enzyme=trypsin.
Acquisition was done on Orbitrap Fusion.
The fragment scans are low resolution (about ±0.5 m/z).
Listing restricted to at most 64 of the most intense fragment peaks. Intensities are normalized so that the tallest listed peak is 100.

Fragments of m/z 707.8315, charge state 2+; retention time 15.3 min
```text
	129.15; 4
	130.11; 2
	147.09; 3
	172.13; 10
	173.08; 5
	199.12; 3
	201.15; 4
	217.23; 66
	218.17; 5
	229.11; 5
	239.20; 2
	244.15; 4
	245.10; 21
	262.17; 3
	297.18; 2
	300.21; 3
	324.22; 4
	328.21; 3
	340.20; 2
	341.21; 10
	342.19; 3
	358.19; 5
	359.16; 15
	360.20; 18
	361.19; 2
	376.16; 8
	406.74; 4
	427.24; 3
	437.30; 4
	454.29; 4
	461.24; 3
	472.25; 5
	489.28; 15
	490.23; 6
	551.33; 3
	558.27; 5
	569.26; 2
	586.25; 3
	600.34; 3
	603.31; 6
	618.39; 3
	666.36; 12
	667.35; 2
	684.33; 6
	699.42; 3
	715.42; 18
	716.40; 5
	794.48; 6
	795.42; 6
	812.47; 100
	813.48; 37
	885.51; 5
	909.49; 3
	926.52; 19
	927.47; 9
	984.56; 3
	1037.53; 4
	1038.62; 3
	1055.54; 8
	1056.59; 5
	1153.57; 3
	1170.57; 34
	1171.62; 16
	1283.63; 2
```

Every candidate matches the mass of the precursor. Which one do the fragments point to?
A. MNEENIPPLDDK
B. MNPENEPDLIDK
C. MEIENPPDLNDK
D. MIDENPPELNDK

MIDENPPELNDK, candidate D.

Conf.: high, 99%
Marked peaks: 129.15 is y(1)-H2O+, 147.09 is y(1)+, 217.23 is a(2)+, 244.15 is y(2)-H2O+, 245.10 is b(2)+, 262.17 is y(2)+, 359.16 is y(3)-NH3+, 360.20 is b(3)+, 361.19 is b(3)+ M+1, 376.16 is y(3)+, 406.74 is y(7)++, 461.24 is a(4)+, 489.28 is b(4)+ or y(4)+, 586.25 is b(5)-NH3+, 600.34 is y(5)-H2O+, 603.31 is b(5)+, 618.39 is y(5)+, 715.42 is y(6)+, 716.40 is y(6)+ M+1, 794.48 is y(7)-H2O+, 812.47 is y(7)+, 813.48 is y(7)+ M+1, 926.52 is y(8)+, 927.47 is y(8)+ M+1, 1037.53 is y(9)-H2O+, 1055.54 is y(9)+, 1056.59 is y(9)+ M+1, 1170.57 is y(10)+, 1171.62 is y(10)+ M+1, 1283.63 is y(11)+